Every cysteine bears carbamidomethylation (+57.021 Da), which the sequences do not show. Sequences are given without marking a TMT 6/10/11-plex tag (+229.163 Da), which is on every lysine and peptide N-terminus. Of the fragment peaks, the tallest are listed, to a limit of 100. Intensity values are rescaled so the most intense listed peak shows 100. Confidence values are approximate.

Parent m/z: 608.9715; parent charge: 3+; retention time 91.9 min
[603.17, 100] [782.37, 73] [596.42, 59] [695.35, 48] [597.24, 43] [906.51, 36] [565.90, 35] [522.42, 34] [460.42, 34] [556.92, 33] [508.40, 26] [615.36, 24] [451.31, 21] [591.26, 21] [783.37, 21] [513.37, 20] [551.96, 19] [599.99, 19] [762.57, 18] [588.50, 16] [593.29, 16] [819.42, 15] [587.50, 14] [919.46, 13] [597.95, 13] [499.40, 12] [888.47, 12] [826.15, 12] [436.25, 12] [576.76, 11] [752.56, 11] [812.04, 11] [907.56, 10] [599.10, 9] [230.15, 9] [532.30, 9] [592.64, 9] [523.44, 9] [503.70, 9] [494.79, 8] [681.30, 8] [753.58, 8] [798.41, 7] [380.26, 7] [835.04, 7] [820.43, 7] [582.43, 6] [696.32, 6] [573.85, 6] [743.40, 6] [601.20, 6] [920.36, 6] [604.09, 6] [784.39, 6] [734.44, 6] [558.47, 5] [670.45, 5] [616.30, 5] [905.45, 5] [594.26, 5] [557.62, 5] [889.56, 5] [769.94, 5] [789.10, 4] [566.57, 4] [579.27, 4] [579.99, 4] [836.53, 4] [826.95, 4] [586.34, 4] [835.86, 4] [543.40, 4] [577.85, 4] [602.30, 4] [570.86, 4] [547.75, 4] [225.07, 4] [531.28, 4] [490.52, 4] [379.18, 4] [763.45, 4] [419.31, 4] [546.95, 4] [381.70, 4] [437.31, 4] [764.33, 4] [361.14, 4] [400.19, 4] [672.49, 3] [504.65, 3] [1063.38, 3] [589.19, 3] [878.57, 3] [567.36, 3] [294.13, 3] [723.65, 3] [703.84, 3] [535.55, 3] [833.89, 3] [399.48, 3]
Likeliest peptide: GLTGGFGSHSVCGGFR
Confidence: high
Competing matches: none close
Modifications: only the fixed ones
Theoretical neutral mass: 1823.8940 Da
Intensity explained: 60%
Backbone bonds with an ion: 12 of 15
Observed mass: 1823.893 Da
Residues the ladder does not order: L2-G4, G5-F6
Peaks accounted for:
y(3) 379.18
y(4) 436.25
y(5) 596.42
y(6) 695.35
y(7) 782.37
y(8) 919.46
y(8)²⁺ 460.42
y(9)²⁺ 503.70
y(10)²⁺ 532.30
y(15)²⁺ 769.94
b(4) 558.47
b(6) 762.57
b(7) 819.42
b(8) 906.51
b(9)²⁺ 522.42
b(10)²⁺ 565.90
b(14)²⁺ 752.56
b(15)²⁺ 826.15
y(5)-NH3 579.27
y(8)-H2O²⁺ 451.31
y(9)-H2O²⁺ 494.79
b(8)-H2O 888.47
b(9)-H2O²⁺ 513.37
b(10)-H2O²⁺ 556.92
b(5) or b(11)²⁺ 615.36
precursor-H2O³⁺ 603.17
y(4) 13C 437.31
y(6) 13C 696.32
b(6) 13C 763.45
y(7) 13C 783.37
b(7) 13C 820.43
b(8)-H2O 13C 889.56
b(8) 13C 907.56
y(8) 13C 920.36

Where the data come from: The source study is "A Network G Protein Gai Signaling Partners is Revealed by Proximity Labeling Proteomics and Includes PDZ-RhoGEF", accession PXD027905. The sample comes from Homo sapiens. The peptides come from proteins digested with trypsin. Fragmentation was carried out by CID, with Orbitrap Fusion as the instrument. MS2 resolution: low (0.5 m/z tolerance).